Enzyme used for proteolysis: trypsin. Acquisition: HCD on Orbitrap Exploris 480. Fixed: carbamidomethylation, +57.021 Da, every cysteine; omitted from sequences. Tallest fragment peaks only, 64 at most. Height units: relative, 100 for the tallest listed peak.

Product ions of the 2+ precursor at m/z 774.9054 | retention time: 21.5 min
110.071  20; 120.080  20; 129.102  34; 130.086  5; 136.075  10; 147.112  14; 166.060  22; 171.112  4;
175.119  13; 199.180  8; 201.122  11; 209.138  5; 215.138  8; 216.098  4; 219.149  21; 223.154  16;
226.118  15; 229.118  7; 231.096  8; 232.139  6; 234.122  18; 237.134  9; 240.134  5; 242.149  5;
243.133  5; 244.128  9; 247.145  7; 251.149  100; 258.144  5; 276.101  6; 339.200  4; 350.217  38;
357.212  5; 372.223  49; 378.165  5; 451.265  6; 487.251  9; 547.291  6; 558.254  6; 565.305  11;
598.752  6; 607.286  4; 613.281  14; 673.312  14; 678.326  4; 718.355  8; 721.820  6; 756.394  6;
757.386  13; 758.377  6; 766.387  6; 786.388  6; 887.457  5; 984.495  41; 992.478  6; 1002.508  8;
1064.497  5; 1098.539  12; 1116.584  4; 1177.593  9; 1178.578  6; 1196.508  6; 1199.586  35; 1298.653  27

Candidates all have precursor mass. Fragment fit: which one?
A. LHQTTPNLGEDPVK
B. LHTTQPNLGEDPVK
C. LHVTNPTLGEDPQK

Answer C: LHVTNPTLGEDPQK. Series b and y, matched ions: 4 for A, 4 for B and 13 for C.

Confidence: very high
Peak labels: 251.149 b2 | 372.223 y3 | 984.495 y9 | 350.217 b3 | 1199.586 y11 | 129.102 y1-H2O | 1298.653 y12 | 110.071 Imm-H | 223.154 a2 | 226.118 internal-PQ | 147.112 y1 | 613.281 internal-PTLGED | 673.312 y6 | 1098.539 y10 | 201.122 internal-VT | 565.305 b5 | 237.134 internal-HV | 487.251 y4 | 718.355 y13++ | 215.138 internal-TL | 766.387 p-NH3++ | 451.265 b4 | 547.291 b5-H2O | 130.086 y1-NH3 | 258.144 y2-NH3 | 209.138 internal-HV-CO | 171.112 internal-LG | 216.098 internal-TN